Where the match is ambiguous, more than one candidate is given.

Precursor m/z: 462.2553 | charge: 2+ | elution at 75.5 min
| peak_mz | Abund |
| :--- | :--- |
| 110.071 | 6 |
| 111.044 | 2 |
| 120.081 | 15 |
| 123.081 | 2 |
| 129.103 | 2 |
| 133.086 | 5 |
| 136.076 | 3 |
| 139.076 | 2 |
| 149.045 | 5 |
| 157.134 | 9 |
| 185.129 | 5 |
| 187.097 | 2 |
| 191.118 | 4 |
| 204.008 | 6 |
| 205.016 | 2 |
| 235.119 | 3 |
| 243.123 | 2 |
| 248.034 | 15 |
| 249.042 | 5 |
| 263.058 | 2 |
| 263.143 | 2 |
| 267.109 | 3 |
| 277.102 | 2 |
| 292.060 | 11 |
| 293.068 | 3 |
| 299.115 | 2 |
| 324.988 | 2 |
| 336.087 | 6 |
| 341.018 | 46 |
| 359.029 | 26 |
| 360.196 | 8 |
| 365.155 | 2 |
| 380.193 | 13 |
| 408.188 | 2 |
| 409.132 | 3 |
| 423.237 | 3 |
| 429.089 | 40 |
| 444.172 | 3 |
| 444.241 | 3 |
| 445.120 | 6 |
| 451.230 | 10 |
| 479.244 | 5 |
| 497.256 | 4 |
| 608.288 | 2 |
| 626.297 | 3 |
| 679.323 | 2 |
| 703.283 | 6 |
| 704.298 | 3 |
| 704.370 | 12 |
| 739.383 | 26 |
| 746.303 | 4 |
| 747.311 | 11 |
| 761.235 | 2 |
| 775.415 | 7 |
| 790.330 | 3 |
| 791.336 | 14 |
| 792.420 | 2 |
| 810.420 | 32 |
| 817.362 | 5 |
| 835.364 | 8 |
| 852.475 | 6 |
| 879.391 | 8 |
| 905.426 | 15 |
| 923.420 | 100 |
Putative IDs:
1. IALEHPML, probability 99%
Chemical formula: C42H70N10O11S | Calculated monoisotopic mass: 922.4946 Da | Mass error: +1.5 ppm | Matched intensity: 18% | Backbone bonds with an ion: 6 of 7 | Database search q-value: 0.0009 | From protein: Muskelin (MKLN1, Q9UL63) | Location: 202-209 | Measured neutral mass: 922.496 Da
Peak identities: 110.071 = immonium H; 157.134 = a(2); 185.129 = b(2); 263.143 = y(2); 360.196 = y(3); 479.244 = y(4)-H2O; 497.256 = y(4); 608.288 = y(5)-H2O; 626.297 = y(5); 739.383 = y(6); 810.420 = y(7)

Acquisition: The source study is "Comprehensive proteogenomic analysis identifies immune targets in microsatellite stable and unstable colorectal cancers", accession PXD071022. Species of origin: Homo sapiens. The spectra come from peptides that were not subjected to protease digestion. For these measurements the instrument was Orbitrap Ascend.